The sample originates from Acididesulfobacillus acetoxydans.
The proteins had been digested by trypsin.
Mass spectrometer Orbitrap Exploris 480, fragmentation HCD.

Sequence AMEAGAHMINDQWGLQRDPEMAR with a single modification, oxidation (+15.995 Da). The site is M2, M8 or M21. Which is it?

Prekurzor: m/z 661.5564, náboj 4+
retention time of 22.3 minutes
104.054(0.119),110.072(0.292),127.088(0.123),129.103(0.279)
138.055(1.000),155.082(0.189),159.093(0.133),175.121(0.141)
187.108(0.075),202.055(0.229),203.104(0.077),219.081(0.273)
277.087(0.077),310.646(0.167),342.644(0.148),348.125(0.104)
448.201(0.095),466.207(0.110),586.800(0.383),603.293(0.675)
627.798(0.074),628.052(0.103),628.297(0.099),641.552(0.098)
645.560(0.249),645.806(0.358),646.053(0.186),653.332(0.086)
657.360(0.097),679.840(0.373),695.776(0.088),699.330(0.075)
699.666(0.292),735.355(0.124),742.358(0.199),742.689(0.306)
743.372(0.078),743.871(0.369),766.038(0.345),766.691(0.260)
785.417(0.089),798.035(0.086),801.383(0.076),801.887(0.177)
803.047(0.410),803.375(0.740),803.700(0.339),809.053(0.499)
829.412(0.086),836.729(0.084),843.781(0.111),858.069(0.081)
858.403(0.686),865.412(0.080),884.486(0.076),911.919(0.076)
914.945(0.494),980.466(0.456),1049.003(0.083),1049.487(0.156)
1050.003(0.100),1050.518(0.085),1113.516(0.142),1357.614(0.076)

Putting the modification on M2 matches y20^3 at 766.038, y21^3 at 809.053 and y16^2 at 980.466; putting it on M8 does not. The signal assigned to y5 at 603.293, y21^3 at 809.053 and y14^2 at 858.403 is compatible with M2 and not with M21. AM[+15.9949]EAGAHMINDQWGLQRDPEMAR, modified at M2.

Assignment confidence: 0.99
Fragment matches:
ion	m/z
y14^2	858.40
y5	603.29
y21^3	809.05
y15^2	914.95
y16^2	980.47
y10^2	586.80
y11^2	679.84
y12^2	743.87
precursor-CH4SO^4 iso1	645.81
y20^3	766.04
y19^3 iso1	742.69
imm. H	110.07
y17^3	699.67
b2	219.08
precursor-CH4SO^4	645.56
y19^3	742.36
b2-CH4SO	155.08
precursor-CH4SO^4 iso2	646.05
b7^2	342.64
y1	175.12
imm. W	159.09
y12-NH3^2	735.36
imm. M	104.05
b3	348.13
y17^2	1049.00
y22^3	858.07
int M[+15.9949]E	277.09
y13^2	801.38